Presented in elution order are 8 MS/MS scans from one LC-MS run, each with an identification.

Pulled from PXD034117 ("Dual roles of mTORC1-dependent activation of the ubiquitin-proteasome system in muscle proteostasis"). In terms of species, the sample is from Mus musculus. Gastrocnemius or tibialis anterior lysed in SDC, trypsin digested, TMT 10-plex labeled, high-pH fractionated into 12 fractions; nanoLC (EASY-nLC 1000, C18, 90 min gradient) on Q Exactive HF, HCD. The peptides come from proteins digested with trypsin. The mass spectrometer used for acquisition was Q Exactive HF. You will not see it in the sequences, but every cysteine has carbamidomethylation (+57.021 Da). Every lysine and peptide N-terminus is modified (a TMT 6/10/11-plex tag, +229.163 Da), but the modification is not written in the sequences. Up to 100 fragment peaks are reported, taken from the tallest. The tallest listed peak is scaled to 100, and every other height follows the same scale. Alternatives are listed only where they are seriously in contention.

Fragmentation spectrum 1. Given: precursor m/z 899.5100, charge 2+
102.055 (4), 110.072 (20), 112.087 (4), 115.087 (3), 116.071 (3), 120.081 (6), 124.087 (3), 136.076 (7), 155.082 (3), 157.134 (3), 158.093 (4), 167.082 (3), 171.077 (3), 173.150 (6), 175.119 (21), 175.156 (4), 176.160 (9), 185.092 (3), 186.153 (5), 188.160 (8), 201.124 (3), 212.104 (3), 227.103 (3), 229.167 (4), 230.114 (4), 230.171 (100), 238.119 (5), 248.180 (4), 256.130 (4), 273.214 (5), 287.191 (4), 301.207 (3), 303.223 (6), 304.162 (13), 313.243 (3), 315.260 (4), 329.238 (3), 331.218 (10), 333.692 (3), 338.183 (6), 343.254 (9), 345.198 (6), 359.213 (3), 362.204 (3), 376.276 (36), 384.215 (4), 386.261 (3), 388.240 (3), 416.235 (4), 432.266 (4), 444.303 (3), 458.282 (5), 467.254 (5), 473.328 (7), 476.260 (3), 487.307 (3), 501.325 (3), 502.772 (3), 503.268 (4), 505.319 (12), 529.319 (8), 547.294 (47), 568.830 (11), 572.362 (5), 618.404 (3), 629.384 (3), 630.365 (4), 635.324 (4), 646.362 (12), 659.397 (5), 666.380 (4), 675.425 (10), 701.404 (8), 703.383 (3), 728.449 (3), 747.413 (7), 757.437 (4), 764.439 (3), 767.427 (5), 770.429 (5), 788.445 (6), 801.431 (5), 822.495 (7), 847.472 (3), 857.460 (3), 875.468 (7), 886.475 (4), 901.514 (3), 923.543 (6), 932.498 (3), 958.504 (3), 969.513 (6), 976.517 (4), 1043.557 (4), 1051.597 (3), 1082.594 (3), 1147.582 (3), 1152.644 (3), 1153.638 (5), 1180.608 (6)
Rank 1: TTDVTQTFGIEK
Confidence: high, 99%
Formula: C74[13C]8H134N16[15N]2O26
Organism: Mus musculus
Order not fixed by the main ion series: none
Fragment ions:
376.276	y1
505.319	y2
618.404	y3
675.425	y4
822.495	y5
923.543	y6
1051.597	y7
1152.644	y8
331.218	b1
432.266	b2
547.294	b3
646.362	b4
747.413	b5
875.468	b6
976.517	b7
1180.608	b9
487.307	y2-18
857.460	b6-18
958.504	b7-18
303.223	a1
847.472	a6
102.055	Imm-E
120.081	Imm-F
230.171	intact tag

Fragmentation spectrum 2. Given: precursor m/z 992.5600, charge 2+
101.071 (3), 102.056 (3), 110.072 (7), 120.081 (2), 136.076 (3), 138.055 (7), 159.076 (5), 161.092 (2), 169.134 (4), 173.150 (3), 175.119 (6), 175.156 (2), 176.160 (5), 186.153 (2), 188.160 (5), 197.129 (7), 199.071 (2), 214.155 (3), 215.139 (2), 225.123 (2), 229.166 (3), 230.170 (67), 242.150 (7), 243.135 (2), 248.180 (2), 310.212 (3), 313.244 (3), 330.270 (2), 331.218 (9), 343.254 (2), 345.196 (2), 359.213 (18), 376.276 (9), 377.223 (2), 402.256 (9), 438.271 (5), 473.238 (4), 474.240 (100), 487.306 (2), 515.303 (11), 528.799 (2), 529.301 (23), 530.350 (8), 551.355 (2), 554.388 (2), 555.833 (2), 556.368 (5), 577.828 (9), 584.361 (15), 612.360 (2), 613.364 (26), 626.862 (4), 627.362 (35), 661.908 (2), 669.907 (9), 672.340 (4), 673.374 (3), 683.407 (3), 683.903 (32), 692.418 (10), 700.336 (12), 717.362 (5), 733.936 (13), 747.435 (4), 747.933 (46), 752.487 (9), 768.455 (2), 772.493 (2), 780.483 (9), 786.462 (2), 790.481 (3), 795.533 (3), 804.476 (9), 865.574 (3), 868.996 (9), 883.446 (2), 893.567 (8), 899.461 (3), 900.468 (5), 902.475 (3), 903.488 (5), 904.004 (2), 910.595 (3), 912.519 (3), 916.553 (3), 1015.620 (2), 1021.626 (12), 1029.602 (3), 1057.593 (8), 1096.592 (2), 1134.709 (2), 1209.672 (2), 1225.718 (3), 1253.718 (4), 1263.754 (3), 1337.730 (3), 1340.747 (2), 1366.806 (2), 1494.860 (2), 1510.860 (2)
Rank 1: EDPEKPVLQIESAA
Confidence: high, 99%
Formula: C82[13C]8H148N18[15N]2O29
Organism: Mus musculus
Order not fixed by the main ion series: P3-E4, P6-V7
Fragment ions:
161.092	y2
1510.860	y12
359.213	b1
474.240	b2
700.336	b4
1057.593	b5
1253.718	b7
627.362	b7^2+
1366.806	b8
683.903	b8^2+
1494.860	b9
747.933	b9^2+
804.476	b10^2+
868.996	b11^2+
912.519	b12^2+
904.004	b12-17^2+
331.218	a1
672.340	a4
1029.602	a5
1225.718	a7
159.076	internal SA
169.134	internal PV-28
197.129	internal PV
214.155	internal LQ-28
215.139	internal IE-28
225.123	internal IE-18
242.150	internal LQ
243.135	internal IE
310.212	internal PVL
438.271	internal PVLQ
487.306	internal EK
551.355	internal PVLQI
554.388	internal KPV
584.361	internal PEK
780.483	internal PEKPV
893.567	internal PEKPVL
101.071	Imm-Q
102.056	Imm-E
230.170	intact tag

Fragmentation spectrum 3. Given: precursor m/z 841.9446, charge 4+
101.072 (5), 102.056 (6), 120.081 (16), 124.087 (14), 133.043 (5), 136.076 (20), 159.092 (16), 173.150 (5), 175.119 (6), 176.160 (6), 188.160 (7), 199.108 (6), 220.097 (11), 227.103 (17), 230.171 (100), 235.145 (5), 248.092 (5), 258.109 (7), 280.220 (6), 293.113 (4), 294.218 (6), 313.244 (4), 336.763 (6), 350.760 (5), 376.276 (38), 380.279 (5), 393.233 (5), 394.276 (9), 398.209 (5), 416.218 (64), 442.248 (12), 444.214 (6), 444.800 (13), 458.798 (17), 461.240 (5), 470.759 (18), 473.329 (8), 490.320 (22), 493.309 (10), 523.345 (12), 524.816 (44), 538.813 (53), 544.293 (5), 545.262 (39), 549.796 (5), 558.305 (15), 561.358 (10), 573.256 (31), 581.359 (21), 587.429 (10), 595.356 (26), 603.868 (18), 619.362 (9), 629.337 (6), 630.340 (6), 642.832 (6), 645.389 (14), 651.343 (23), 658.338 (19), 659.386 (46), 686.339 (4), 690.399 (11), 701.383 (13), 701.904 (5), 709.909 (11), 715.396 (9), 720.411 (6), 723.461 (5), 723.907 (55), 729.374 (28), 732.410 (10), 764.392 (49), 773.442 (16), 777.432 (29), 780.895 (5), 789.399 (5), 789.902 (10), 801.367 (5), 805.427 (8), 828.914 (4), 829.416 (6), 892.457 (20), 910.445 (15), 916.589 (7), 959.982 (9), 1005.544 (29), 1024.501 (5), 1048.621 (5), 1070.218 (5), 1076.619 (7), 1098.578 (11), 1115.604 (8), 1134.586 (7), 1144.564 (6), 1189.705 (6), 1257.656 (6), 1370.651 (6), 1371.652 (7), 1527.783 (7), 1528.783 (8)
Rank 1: KLSECLQEVYEPEWPGRDEANK
Confidence: high, 99%
Formula: C140[13C]12H237N34[15N]3O46S
Organism: Mus musculus
Order not fixed by the main ion series: P12-E13, P15-R17
Fragment ions:
376.276	y1
490.320	y2
561.358	y3
690.399	y4
805.427	y5
1115.604	y8
558.305	y8^2+
651.343	y9^2+
1527.783	y11
764.392	y11^2+
828.914	y12^2+
910.445	y13^2+
959.982	y14^2+
1024.501	y15^2+
587.429	b1
294.218	b1^2+
350.760	b2^2+
394.276	b3^2+
916.589	b4
458.798	b4^2+
1076.619	b5
538.813	b5^2+
1189.705	b6
595.356	b6^2+
659.386	b7^2+
723.907	b8^2+
773.442	b9^2+
892.457	b18^3+
1098.578	y8-17
549.796	y8-17^2+
642.832	y9-17^2+
715.396	b8-17^2+
1048.621	a5
199.108	internal EP-28
227.103	internal EP
258.109	internal QE
293.113	internal YE
101.072	Imm-Q
102.056	Imm-E
133.043	Imm-C(cam)
136.076	Imm-Y
159.092	Imm-W
230.171	intact tag
829.416	y12^2+ isotope
1528.783	y11 isotope

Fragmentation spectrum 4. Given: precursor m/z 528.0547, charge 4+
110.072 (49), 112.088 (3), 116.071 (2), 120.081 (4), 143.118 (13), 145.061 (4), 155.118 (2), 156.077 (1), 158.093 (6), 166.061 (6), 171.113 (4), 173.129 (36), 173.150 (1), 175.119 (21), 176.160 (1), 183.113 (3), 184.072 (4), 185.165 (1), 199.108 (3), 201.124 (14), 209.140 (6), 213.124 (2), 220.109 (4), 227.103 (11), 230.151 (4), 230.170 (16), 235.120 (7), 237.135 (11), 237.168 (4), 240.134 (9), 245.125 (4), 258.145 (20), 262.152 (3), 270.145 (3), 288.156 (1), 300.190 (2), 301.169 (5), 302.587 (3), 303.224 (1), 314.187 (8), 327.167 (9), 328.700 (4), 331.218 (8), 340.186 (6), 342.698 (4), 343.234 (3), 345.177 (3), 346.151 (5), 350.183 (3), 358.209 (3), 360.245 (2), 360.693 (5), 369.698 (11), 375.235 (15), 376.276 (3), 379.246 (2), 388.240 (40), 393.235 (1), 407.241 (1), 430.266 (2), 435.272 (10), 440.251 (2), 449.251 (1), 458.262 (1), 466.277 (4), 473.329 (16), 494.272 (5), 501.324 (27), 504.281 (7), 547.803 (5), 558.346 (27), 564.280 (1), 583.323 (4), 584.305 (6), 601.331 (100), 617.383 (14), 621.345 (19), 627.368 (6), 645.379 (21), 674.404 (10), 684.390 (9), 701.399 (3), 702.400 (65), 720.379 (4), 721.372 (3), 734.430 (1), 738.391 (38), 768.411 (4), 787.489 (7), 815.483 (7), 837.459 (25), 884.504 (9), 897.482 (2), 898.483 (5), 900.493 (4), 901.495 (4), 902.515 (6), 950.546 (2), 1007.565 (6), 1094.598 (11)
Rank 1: TGIGSGLSLSGIVHPELSR
Confidence: high, 99%
Formula: C89[13C]4H158N25[15N]O29
Organism: Mus musculus
Order not fixed by the main ion series: none
Fragment ions:
175.119	y1
262.152	y2
375.235	y3
504.281	y4
601.331	y5
301.169	y5^2+
738.391	y6
369.698	y6^2+
837.459	y7
950.546	y8
1007.565	y9
1094.598	y10
547.803	y10^2+
331.218	b1
388.240	b2
501.324	b3
558.346	b4
645.379	b5
702.400	b6
815.483	b7
902.515	b8
158.093	y1-17
245.125	y2-17
358.209	y3-17
583.323	y5-18
584.305	y5-17
720.379	y6-18
360.693	y6-18^2+
627.368	b5-18
684.390	b6-18
884.504	b8-18
303.224	a1
360.245	a2
473.329	a3
617.383	a5
674.404	a6
787.489	a7
143.118	internal GI-28
145.061	internal GS
171.113	internal GI
173.129	internal LS-28
183.113	internal LS-18
199.108	internal PE-28
201.124	internal LS
209.140	internal VH-28
227.103	internal PE
235.120	internal HP
237.135	internal VH
240.134	internal IGS-18
258.145	internal IGS
270.145	internal SLS-18
288.156	internal SLS
340.186	internal PEL
345.177	internal SGLS
407.241	internal GIVH
110.072	Imm-H
112.088	Imm-R-17
230.170	intact tag

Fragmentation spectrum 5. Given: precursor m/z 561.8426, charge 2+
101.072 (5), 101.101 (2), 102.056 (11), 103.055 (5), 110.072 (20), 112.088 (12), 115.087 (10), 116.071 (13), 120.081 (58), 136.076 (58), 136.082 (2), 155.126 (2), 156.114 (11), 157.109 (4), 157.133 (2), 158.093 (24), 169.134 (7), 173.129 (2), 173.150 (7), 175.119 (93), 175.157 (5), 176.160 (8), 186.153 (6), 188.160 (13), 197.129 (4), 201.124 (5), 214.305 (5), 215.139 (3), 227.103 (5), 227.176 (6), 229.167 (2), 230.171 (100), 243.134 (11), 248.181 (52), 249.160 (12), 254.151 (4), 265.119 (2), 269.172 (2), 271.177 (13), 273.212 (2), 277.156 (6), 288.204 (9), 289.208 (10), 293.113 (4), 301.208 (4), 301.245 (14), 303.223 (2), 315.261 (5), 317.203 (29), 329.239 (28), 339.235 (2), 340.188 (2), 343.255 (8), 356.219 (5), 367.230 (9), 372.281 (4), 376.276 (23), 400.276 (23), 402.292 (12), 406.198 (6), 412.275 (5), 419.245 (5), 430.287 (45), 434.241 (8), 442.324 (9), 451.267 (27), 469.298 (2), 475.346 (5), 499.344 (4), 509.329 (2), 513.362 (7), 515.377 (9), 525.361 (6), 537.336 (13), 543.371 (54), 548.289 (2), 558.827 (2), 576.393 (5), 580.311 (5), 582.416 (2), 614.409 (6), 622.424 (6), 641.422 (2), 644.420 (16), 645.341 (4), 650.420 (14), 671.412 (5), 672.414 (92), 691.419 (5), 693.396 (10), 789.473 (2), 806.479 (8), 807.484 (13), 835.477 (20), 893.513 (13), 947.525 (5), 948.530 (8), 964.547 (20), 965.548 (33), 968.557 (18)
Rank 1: SILEYLR
Confidence: high, 99%
Formula: C49[13C]4H88N11[15N]O14
Organism: Mus musculus
Order not fixed by the main ion series: none
Fragment ions:
175.119	y1
288.204	y2
451.267	y3
580.311	y4
693.396	y5
806.479	y6
317.203	b1
430.287	b2
543.371	b3
672.414	b4
835.477	b5
157.109	y1-18
158.093	y1-17
271.177	y2-17
434.241	y3-17
412.275	b2-18
525.361	b3-18
289.208	a1
402.292	a2
515.377	a3
644.420	a4
807.484	a5
215.139	internal LE-28
227.176	internal IL
243.134	internal LE
249.160	internal YL-28
265.119	internal EY-28
277.156	internal YL
293.113	internal EY
356.219	internal ILE
406.198	internal LEY
102.056	Imm-E
112.088	Imm-R-17
136.076	Imm-Y
230.171	intact tag

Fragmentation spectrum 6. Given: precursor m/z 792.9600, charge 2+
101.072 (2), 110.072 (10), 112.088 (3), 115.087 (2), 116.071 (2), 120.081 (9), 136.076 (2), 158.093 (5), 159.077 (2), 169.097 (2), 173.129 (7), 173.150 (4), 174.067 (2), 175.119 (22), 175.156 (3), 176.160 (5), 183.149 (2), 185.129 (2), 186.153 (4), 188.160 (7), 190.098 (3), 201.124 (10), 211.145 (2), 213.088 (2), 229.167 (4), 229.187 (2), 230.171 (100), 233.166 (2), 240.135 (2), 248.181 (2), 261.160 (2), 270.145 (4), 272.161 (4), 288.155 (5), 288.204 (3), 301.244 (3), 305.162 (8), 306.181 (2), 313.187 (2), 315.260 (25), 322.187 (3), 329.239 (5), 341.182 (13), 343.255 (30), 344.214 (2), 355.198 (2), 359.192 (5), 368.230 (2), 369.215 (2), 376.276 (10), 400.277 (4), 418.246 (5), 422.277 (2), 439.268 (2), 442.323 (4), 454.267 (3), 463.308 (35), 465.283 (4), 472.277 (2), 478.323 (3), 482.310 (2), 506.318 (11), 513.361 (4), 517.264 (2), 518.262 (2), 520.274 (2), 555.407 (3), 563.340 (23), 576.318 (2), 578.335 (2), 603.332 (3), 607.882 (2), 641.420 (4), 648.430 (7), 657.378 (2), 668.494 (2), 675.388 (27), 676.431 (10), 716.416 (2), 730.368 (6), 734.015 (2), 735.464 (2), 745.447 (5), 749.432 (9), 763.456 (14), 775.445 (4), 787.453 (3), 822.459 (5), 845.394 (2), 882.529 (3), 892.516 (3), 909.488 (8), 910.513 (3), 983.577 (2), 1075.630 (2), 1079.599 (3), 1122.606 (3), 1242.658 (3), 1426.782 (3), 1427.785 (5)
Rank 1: IYGISFPDSK
Confidence: high, 99%
Formula: C69[13C]8H119N13[15N]2O20
Organism: Mus musculus
Order not fixed by the main ion series: none
Fragment ions:
376.276	y1
463.308	y2
578.335	y3
675.388	y4
822.459	y5
909.488	y6
1079.599	y8
1242.658	y9
343.255	b1
506.318	b2
563.340	b3
763.456	b5
1122.606	b8
657.378	y4-18
745.447	b5-18
892.516	b6-18
315.260	a1
478.323	a2
735.464	a5
120.081	Imm-F
136.076	Imm-Y
230.171	intact tag

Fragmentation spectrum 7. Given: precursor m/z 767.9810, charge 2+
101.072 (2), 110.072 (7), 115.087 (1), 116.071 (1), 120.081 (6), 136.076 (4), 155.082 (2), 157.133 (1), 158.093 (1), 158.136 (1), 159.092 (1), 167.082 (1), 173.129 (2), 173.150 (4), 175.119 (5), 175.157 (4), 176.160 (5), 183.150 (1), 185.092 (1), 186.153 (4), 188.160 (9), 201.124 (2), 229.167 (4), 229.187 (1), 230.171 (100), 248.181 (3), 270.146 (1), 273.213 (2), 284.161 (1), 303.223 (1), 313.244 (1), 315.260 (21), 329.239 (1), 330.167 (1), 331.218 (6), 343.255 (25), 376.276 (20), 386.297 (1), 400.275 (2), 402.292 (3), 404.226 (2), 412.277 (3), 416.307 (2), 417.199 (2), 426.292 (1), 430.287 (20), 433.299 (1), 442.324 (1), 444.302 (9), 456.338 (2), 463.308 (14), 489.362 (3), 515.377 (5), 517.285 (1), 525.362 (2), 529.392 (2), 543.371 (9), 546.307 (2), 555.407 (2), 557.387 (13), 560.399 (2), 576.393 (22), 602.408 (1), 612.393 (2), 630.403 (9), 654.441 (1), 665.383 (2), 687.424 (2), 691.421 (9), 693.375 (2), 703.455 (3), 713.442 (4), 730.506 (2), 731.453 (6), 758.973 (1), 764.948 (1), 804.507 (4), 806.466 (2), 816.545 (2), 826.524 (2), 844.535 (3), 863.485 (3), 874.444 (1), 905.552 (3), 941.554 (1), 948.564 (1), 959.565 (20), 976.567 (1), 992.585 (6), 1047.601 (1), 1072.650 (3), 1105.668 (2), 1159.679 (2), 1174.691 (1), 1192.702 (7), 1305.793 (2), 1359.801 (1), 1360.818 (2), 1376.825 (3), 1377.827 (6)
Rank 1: ISLSTLDLSK
Confidence: high, 99%
Formula: C63[13C]8H125N13[15N]2O21
Organism: Mus musculus
Order not fixed by the main ion series: none
Fragment ions:
376.276	y1
463.308	y2
576.393	y3
691.421	y4
804.507	y5
905.552	y6
992.585	y7
1105.668	y8
1192.702	y9
343.255	b1
430.287	b2
543.371	b3
630.403	b4
731.453	b5
844.535	b6
959.565	b7
1072.650	b8
1159.679	b9
1174.691	y9-18
412.277	b2-18
525.362	b3-18
612.393	b4-18
713.442	b5-18
826.524	b6-18
941.554	b7-18
315.260	a1
402.292	a2
515.377	a3
602.408	a4
703.455	a5
816.545	a6
758.973	precursor-18^2+
173.129	internal SL-28
201.124	internal SL
330.167	internal TLD
417.199	internal STLD
230.171	intact tag

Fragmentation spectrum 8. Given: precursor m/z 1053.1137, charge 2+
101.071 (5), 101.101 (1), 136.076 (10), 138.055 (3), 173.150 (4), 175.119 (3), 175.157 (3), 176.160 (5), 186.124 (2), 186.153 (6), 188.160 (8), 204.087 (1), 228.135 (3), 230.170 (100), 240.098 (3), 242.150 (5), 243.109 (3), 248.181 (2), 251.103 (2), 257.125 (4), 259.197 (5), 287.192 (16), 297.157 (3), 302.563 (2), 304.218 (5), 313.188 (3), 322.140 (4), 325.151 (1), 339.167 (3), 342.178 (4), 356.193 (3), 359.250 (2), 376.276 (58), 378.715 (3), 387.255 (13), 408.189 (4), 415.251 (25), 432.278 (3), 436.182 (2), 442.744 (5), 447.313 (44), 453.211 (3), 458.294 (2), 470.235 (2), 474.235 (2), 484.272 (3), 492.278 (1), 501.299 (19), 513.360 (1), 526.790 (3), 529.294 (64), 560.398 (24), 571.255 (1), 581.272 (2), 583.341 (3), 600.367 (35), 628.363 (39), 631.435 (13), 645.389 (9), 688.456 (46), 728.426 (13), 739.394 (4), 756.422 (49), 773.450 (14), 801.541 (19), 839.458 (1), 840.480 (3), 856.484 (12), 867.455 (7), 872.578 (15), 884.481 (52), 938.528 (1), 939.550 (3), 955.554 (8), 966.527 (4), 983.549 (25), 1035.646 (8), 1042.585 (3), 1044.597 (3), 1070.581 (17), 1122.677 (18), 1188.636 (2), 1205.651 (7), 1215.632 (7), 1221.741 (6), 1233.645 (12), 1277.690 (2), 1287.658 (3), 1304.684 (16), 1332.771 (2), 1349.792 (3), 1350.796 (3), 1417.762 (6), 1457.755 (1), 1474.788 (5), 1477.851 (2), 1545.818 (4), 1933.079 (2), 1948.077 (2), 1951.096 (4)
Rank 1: GQNVQQVSYAIGALAK
Confidence: high, 99%
Formula: C88[13C]8H159N23[15N]2O27
Organism: Mus musculus
Order not fixed by the main ion series: none
Fragment ions:
376.276	y1
447.313	y2
560.398	y3
631.435	y4
688.456	y5
801.541	y6
872.578	y7
1035.646	y8
1122.677	y9
1221.741	y10
1349.792	y11
1477.851	y12
287.192	b1
415.251	b2
529.294	b3
628.363	b4
756.422	b5
884.481	b6
983.549	b7
1070.581	b8
1233.645	b9
1304.684	b10
1417.762	b11
1474.788	b12
1545.818	b13
359.250	y1-17
1332.771	y11-17
739.394	b5-17
867.455	b6-17
966.527	b7-17
1215.632	b9-18
1287.658	b10-17
1457.755	b12-17
259.197	a1
387.255	a2
501.299	a3
600.367	a4
728.426	a5
856.484	a6
955.554	a7
1042.585	a8
1205.651	a9
1044.597	precursor-17^2+
228.135	internal VQ
242.150	internal AIG
243.109	internal QN
251.103	internal SY
257.125	internal QQ
313.188	internal AIGA
322.140	internal SYA
342.178	internal QNV
356.193	internal VQQ
470.235	internal QNVQ
101.071	Imm-Q
136.076	Imm-Y
230.170	intact tag
1350.796	y11 isotope